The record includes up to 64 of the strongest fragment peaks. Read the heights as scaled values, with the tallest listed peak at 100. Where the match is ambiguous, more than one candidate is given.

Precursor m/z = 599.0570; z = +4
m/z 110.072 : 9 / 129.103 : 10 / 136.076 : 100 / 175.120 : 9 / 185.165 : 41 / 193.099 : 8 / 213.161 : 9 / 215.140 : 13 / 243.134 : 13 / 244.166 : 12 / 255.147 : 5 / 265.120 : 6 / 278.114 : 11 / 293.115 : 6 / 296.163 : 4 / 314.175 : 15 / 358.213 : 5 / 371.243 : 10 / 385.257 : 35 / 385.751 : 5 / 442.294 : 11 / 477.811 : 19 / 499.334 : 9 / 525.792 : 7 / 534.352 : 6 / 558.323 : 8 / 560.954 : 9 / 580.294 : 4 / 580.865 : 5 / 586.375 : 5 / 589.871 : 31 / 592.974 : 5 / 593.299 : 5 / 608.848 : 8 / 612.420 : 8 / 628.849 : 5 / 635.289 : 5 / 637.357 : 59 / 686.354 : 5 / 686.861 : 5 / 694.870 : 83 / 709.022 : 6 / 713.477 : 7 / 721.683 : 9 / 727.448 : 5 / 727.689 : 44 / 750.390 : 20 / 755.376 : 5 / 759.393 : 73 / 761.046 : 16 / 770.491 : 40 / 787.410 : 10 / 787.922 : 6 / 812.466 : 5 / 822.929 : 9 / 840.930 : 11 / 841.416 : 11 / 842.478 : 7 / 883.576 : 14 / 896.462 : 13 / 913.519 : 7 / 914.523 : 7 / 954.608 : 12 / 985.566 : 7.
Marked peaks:
m/z 110.072: imm H
m/z 129.103: y1-H2O
m/z 185.165: a2
m/z 213.161: b2
m/z 244.166: y2
m/z 358.213: y3
m/z 525.792: y10++
m/z 727.448: y7
m/z 727.689: y21+++
m/z 787.410: y15++
m/z 822.929: y16++
m/z 842.478: y8
m/z 896.462: y17++
m/z 913.519: y9
m/z 914.523: y9 isotope
Peptide matches:
1) IVGSNMFAHESGIHADGALKNPK (prob. 0.90)
Modifications: none
Share of listed intensity explained: 20%
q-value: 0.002
Precursor neutral mass: 2392.199 Da
Stretches of unproven order: I1-V2, G3-M6, H9-I13, G17-K20, P22-K23

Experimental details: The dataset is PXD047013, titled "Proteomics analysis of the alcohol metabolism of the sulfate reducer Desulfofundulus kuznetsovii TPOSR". The biological source of the sample is Desulfofundulus sp. TPOSR. The sample was digested using trypsin. Mass spectrometer: Orbitrap Exploris 480. Fragmentation method: HCD.